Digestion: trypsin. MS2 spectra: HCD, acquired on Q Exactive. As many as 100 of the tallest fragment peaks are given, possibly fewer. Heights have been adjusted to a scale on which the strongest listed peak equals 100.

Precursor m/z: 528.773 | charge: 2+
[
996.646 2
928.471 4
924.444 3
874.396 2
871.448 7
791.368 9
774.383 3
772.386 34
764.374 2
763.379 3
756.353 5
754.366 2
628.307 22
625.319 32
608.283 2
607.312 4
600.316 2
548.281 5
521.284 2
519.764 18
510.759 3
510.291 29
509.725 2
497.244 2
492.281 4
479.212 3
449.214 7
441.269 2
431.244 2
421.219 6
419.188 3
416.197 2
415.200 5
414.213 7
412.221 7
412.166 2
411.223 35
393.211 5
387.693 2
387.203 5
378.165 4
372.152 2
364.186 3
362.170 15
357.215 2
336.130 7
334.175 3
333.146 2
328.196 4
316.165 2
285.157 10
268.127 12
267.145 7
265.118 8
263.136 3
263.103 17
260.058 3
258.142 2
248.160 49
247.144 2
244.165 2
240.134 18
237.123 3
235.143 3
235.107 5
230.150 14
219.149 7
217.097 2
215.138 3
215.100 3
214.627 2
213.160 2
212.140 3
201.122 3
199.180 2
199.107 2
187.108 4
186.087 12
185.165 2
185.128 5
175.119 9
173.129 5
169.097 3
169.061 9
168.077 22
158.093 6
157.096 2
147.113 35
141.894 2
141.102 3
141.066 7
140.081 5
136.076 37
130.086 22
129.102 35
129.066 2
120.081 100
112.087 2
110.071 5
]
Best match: QGVFDVYTK
Reliability: 99%
Mods: none
Calculated monoisotopic mass: 1055.5288 Da
Matched intensity: 77%
Bonds covered: 8 of 8
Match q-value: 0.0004
Observed mass: 1055.531 Da
Peptide ends: one end was not made by the enzyme
Order taken from the database: none
Annotated peaks: 120.081 [imm(F)], 248.160 [y2], 136.076 [imm(Y)], 411.223 [y3], 129.102 [y1-H2O], 147.113 [y1], 772.386 [y6], 625.319 [y5], 510.291 [y4], 130.086 [y1-NH3], 168.077 [b2-H2O], 628.307 [b6-H2O], 519.764 [p-H2O^2], 263.103 [int(FD)], 362.170 [int(VFD)], 230.150 [y2-H2O], 268.127 [b3-NH3], 186.087 [b2], 285.157 [b3], 791.368 [b7-H2O], 169.061 [b2-NH3], 265.118 [int(YT)], 267.145 [b3-H2O], 219.149 [int(VF-CO)], 871.448 [y7], 414.213 [b4-H2O], 158.093 [a2], 415.200 [b4-NH3], 235.107 [int(FD-CO)], 393.211 [y3-H2O], 928.471 [y8], 187.108 [int(DV-CO)], 378.165 [int(DVY)], 607.312 [y5-H2O], 492.281 [y4-H2O], 237.123 [int(YT-CO)], 479.212 [int(DVYT)], 215.100 [int(DV)], 364.186 [int(VYT)], 157.096 [int(GV)], 247.144 [int(VF)]